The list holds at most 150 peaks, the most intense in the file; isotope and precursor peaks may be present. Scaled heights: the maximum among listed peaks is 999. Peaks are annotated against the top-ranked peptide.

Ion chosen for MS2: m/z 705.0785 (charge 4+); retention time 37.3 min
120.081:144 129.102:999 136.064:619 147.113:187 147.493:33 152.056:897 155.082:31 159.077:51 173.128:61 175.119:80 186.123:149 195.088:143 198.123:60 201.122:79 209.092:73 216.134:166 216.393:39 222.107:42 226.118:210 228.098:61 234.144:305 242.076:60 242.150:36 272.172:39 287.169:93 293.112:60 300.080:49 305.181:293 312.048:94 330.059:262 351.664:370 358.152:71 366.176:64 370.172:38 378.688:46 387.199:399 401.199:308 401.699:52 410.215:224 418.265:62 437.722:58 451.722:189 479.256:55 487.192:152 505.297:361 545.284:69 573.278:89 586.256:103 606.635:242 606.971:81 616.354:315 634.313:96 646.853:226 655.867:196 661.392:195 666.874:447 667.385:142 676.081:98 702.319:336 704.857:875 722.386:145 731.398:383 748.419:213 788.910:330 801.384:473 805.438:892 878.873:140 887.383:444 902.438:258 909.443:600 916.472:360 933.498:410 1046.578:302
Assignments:
147.113,y1
234.144,y2
305.181,y3
418.265,y4
505.297,y5
661.392,y7
748.419,y8
805.438,y9
933.498,y10
1046.578,y11
616.354,y13(2+)
666.874,y14(2+)
731.398,y15(2+)
788.910,y16(2+)
216.134,b2
410.215,b4
573.278,b5
702.319,b6
351.664,b6(2+)
801.384,b7
401.199,b7(2+)
902.438,b8
451.722,b8(2+)
129.102,y1-H2O
287.169,y3-H2O
201.122,y4-NH3(2+)
916.472,y10-NH3
722.386,y15-H2O(2+)
909.443,y19-H3PO4(2+)
198.123,b2-H2O
545.284,a5
159.077,int. TG
186.123,int. KG
195.088,int. GH
242.150,int. LQ
293.112,int. YE
358.152,int. GHY
487.192,int. GHYE
401.699,b7(2+) iso1
Proposed peptide: SKGHYEVTGS(+79.97)DDETGKLQGSGVSLASK
ID confidence: 99%
Modifications: phosphorylation on S10; Theoretical neutral mass: 2816.2866 Da; Intensity explained: 63%; Organism: Homo sapiens; Neutral mass: 2816.285 Da; Order taken from the database: S1-K2, G3-H4, G9-D11, G15-K16, G21-V22

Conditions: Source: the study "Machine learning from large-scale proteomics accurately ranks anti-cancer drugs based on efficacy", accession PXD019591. Origin (species): Homo sapiens. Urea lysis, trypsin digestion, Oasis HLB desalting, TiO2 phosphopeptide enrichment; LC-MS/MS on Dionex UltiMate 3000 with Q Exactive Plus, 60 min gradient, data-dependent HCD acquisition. The proteins underwent trypsin digestion. MS/MS acquired on Q Exactive Plus.